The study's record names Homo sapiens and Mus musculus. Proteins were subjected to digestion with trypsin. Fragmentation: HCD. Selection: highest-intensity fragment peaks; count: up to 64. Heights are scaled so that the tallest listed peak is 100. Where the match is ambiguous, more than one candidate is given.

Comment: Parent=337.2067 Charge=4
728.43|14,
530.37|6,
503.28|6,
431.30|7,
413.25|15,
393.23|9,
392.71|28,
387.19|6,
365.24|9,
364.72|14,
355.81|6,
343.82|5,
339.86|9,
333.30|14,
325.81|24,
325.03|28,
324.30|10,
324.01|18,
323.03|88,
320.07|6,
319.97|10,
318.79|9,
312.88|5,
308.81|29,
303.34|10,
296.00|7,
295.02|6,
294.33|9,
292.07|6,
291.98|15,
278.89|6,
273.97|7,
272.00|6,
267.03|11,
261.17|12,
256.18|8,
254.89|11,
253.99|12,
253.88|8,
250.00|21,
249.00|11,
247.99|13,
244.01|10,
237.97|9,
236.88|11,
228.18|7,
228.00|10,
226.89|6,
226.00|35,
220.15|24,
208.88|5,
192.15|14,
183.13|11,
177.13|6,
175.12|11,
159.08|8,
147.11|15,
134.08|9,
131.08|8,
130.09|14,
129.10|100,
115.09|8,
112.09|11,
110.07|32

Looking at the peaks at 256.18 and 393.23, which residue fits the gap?
The spacing of 137.05 matches histidine (H), whose residue mass is 137.06.

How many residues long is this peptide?
Peptide length = 11 residues.

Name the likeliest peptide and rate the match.
RVHKPPKVQEK
Estimated confidence: almost certain

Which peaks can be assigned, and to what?
110.07 imm H, 112.09 imm R-NH3, 129.10 y(1)-H2O, 130.09 y(1)-NH3, 147.11 y(1), 228.18 a(2), 256.18 b(2), 261.17 b(4)^2, 364.72 y(6)^2, 365.24 a(3), 387.19 y(3)-NH3, 393.23 b(3), 413.25 y(7)^2, 503.28 y(4), 728.43 y(6)

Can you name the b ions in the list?
b2, b3 and b4.

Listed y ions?
y1, y4, y6 and y7.

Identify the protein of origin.
Alpha-actinin-4 (ACTN4, O43707, Homo sapiens), residues 340 to 350 (other genes whose proteins hold it: 1).